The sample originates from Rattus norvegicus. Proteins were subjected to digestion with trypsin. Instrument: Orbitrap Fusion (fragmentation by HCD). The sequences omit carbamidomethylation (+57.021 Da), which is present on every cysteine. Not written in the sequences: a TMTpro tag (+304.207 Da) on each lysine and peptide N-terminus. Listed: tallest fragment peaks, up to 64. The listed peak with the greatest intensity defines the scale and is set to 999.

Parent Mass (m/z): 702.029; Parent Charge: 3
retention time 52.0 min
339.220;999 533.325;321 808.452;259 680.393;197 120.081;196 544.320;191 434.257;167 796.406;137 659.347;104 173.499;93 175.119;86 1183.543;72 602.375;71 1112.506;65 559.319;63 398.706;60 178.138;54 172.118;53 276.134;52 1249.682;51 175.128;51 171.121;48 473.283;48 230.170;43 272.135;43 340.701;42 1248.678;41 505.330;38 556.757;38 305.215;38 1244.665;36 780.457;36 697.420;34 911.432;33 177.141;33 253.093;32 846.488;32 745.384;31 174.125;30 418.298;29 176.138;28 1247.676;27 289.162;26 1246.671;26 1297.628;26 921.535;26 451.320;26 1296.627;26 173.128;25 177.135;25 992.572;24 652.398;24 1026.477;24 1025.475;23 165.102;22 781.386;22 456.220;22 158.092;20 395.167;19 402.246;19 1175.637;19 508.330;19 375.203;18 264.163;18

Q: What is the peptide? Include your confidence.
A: EVFQIASNDHDAAINR
Est. probability: 99%

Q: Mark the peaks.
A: 120.081 is imm(F), 158.092 is y1-NH3, 175.119 is y1, 253.093 is internal DH, 272.135 is y2-NH3, 276.134 is internal FQ, 289.162 is y2, 305.215 is intact tag, 375.203 is internal VFQ, 395.167 is internal HDAA, 398.706 is y7^2, 402.246 is y3, 434.257 is b1, 456.220 is y8^2, 473.283 is y4, 505.330 is a2, 533.325 is b2, 544.320 is y5, 556.757 is y10^2, 652.398 is a3, 659.347 is y6, 680.393 is b3, 780.457 is a4, 796.406 is y7, 808.452 is b4, 911.432 is y8, 921.535 is b5, 992.572 is b6, 1025.475 is y9, 1026.477 is y9 iso1, 1112.506 is y10, 1175.637 is b8-H2O, 1183.543 is y11, 1296.627 is y12, 1297.628 is y12 iso1

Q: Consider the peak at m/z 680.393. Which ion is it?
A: That's b3 at m/z 680.393, in other words the first 3 residues (EVF), charge 1+.

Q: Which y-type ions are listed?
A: y1, y2, y3, y4, y5, y6, y7, y8, y9, y10, y11 and y12.

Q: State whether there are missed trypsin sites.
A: Missed sites: 0.